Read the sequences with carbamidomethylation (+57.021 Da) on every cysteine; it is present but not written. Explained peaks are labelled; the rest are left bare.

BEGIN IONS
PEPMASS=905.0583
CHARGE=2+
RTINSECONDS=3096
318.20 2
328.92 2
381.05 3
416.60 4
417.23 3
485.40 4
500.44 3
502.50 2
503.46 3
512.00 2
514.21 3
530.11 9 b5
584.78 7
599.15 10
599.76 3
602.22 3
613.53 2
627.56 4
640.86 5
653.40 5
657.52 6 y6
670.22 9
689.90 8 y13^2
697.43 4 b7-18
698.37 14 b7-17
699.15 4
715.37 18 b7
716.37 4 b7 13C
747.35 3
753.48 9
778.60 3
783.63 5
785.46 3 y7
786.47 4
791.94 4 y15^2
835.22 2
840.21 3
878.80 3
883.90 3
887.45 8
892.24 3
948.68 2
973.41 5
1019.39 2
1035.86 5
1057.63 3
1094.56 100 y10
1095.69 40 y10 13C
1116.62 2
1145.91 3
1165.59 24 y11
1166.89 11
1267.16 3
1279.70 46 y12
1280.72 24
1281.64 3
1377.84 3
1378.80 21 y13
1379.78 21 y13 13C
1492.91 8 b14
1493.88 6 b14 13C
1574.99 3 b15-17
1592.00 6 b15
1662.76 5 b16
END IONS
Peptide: ILGFVNAPVLQQLVVAK
Probability correct: 99%
Modifications: none
Formula: C86H145N21O21
Monoisotopic mass: 1808.0924 Da
Explained intensity: 65%
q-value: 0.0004
Source protein: Aminotransferase (aspC, A0A136WFX4)
Location: 279-295
Observed mass: 1808.102 Da

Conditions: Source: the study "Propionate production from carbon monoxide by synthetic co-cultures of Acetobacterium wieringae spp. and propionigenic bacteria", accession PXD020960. The study covers Acetobacterium wieringae and Anaerotignum neopropionicum DSM 3847. Sample details: strain: Acetobacterium wieringae strain JM + Anaerotignum neopropionicum DSM 3847; material: cell pellet; treatment: carbon monoxide with 20 mM acetate; medium: basal medium with 1 mM formate, 0.1 g/L yeast extract, 20 mM acetate, CO/N2/CO2 (50:30:20) headspace; time: day 15; extract: SDS lysate, in-gel trypsin digest; fraction: gel slice 2. Digestion enzyme: trypsin. Recorded with CID fragmentation (instrument: LTQ Orbitrap). Expect fragment mass errors of up to 0.5 m/z.